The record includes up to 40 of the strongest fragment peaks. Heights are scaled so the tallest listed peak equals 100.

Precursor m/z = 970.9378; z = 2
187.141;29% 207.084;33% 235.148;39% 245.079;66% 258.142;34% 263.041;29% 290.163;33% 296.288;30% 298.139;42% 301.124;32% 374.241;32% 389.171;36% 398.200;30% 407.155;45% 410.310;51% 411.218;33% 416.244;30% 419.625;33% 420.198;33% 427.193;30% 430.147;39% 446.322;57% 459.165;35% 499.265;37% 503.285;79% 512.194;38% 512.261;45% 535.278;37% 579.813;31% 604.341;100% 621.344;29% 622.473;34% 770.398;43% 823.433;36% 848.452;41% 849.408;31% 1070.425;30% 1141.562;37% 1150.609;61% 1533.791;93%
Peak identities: 503.285 (y_4), 604.341 (y_5), 1150.609 (y_10), 245.079 (b_2), 848.452 (y_7-H2O)
Rank 1: DEDWNMGNIVYTLTNR
Confidence: good, 90%
Error: -6.4 ppm
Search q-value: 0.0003
Taxon: Rattus norvegicus
Observed mass: 1939.861 Da

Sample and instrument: Sample source (organism): Rattus norvegicus. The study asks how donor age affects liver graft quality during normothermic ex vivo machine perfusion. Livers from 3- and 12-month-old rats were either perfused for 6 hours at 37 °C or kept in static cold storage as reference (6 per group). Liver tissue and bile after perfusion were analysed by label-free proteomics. Experimental condition: strain: Sprague-Dawley; material: liver tissue. Proteolysis was carried out with trypsin. Instrument: impact II.